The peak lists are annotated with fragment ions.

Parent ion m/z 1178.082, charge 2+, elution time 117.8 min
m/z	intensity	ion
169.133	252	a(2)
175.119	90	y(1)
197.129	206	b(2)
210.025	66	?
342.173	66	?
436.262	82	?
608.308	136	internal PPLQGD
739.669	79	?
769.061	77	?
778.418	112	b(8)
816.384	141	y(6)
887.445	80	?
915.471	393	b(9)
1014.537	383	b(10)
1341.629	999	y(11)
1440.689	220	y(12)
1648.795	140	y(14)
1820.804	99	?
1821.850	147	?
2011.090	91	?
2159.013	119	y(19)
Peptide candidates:
#1 VPPLQGDAHVPTNVNFYEMAR	highly likely, 90%
Modifications: none | Molecular formula: C105H159N29O31S | Protein match: Enoyl-CoA hydratase/isomerase domain-containing protein (LtaPh_3633800, A0A640KUU3) | Location: 962-982 | Taxon: Leishmania tarentolae | Precursor neutral mass: 2354.149 Da | Residues the ladder does not order: V1-P2, P3-D7, P11-N15, F16-A20

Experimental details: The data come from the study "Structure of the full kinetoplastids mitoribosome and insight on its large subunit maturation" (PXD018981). Species listed for the study: Leishmania tarentolae and Trypanosoma cruzi cruzi. Enzymatic digestion was performed using trypsin. Instrument for these spectra: Q Exactive.